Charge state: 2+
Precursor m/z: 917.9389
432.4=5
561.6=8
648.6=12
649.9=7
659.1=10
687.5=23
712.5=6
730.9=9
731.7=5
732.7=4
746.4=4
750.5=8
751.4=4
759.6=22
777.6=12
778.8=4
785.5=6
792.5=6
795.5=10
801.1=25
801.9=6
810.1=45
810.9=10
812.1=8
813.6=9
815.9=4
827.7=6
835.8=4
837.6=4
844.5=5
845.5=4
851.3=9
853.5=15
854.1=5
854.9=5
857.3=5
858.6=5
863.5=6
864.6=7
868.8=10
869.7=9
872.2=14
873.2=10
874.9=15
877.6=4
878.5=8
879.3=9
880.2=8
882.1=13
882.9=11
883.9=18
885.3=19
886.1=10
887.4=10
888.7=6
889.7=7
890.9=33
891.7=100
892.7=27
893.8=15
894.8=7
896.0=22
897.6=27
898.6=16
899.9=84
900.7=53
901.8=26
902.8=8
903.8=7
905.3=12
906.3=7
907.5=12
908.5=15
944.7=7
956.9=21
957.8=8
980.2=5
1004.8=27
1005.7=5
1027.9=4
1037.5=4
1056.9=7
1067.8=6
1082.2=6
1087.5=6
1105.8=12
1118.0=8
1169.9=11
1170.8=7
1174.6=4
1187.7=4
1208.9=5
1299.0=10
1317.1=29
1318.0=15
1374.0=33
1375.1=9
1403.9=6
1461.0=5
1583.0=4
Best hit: ESTGSGPNTLNESETLAK [99%]
PTMs: none | Chemical formula: C74H123N21O33 | Calculated monoisotopic mass: 1833.8592 Da | Bonds covered: 11 of 17 | From protein: Uncharacterized protein (SELMODRAFT_158309, D8SU55) | Organism: Selaginella moellendorffii | Neutral mass: 1833.863 Da | Order not fixed by the main ion series: E1-S2, T3-G4, P7-N8, T15-K18
Assigned peaks: 891.7 [y8], 810.1 [y16^2+], 1374.0 [y13], 1317.1 [y12], 892.7 [y8 M+1], 1004.8 [y9], 687.5 [y13^2+], 759.6 [y7-H2O or y15^2+], 1318.0 [y12 M+1], 777.6 [y7], 1105.8 [y10], 648.6 [y6], 659.1 [y12^2+], 813.6 [b9-H2O], 1375.1 [y13 M+1], 561.6 [y5], 944.7 [b10], 1403.9 [b14], 712.5 [b8-H2O], 432.4 [y4], 1005.7 [y9 M+1], 1461.0 [y14], 1187.7 [b12]

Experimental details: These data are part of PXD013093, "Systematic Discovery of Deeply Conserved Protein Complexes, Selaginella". Sample source (organism): Selaginella moellendorffii. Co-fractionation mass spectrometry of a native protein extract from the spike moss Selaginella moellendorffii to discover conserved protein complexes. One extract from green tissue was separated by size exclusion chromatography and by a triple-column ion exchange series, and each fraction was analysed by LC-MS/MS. Experimental condition: run type: fraction series; material: green tissue; extract: native protein extract, size exclusion chromatography; fraction: SEC fraction 20. Digestion enzyme: trypsin. Run on Orbitrap Fusion Lumos. MS2 resolution: low (0.5 m/z tolerance).